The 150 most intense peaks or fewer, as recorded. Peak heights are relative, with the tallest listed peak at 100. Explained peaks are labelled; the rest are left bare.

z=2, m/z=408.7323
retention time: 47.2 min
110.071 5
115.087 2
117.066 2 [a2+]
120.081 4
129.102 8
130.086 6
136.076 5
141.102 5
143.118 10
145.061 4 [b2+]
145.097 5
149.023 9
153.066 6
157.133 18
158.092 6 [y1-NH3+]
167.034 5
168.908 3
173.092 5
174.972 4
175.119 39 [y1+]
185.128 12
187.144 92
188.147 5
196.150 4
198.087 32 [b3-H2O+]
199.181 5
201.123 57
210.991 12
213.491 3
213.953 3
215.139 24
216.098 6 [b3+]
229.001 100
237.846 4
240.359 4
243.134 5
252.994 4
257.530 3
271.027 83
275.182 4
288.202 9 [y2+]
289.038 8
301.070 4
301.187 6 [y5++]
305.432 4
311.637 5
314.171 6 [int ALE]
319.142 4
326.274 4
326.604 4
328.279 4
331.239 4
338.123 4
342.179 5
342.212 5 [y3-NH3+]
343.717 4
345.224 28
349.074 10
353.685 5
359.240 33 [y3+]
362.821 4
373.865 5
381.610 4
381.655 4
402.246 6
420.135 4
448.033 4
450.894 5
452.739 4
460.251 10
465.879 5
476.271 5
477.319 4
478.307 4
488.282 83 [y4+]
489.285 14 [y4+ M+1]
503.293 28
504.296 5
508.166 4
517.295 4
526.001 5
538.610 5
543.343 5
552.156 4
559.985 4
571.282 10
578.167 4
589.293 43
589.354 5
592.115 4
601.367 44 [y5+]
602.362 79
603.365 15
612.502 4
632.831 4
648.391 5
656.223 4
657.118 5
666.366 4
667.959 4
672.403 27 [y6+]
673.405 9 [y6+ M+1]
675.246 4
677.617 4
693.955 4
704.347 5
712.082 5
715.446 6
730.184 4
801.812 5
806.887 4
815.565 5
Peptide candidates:
1) GSALEAIR, 0.99
Molecular formula: C34H61N11O12 | Calculated monoisotopic mass: 815.4501 Da | Precursor error: -0.1 ppm | Intensity explained: 25% | Bonds covered: 6 of 7

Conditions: Sample from Chlamydomonas reinhardtii. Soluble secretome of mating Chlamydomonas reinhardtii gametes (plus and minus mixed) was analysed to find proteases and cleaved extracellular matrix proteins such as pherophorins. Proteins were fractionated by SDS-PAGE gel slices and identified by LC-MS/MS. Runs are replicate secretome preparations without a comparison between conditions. The protease used was trypsin. For these measurements the instrument was Orbitrap Fusion.